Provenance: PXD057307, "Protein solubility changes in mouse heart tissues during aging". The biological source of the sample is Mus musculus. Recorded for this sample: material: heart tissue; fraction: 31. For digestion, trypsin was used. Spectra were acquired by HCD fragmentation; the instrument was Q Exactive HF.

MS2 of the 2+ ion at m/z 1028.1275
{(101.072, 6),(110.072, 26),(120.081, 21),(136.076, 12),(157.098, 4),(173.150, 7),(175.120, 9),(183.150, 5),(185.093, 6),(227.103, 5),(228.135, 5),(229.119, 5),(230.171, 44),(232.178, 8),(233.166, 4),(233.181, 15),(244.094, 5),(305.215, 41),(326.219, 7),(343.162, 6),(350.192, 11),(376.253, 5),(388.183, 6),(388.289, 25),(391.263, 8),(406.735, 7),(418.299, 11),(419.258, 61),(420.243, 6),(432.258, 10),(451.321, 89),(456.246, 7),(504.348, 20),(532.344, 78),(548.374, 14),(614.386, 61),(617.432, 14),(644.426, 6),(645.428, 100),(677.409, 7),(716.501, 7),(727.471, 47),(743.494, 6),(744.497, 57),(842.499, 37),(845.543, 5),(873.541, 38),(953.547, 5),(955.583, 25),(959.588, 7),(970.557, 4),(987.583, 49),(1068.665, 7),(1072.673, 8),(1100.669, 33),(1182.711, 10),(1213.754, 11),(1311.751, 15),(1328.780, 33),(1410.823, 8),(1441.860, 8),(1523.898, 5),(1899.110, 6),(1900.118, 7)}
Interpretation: [+304.2071]-NLLVENIIDIYK[+304.2071]
Match confidence: 99%
Mods: a TMTpro tag on the N-terminus and a TMTpro tag on K12
Monoisotopic mass: 2054.2273 Da
Matched intensity: 76%
Precursor neutral mass: 2054.240 Da
Peak identities: 136.076 is immonium Y, 228.135 is int NI, 229.119 is int VE, 244.094 is int EN, 305.215 is intact tag, 343.162 is int VEN, 391.263 is a1, 419.258 is b1, 451.321 is y1, 456.246 is int LVEN, 504.348 is a2, 532.344 is b2, 614.386 is y2, 617.432 is a3, 645.428 is b3, 716.501 is a4, 727.471 is y3, 744.497 is b4, 842.499 is y4, 845.543 is a5, 873.541 is b5, 955.583 is y5, 959.588 is a6, 970.557 is b6-NH3, 987.583 is b6, 1068.665 is y6, 1072.673 is a7, 1100.669 is b7, 1182.711 is y7, 1213.754 is b8, 1311.751 is y8, 1328.780 is b9, 1410.823 is y9, 1441.860 is b10, 1523.898 is y10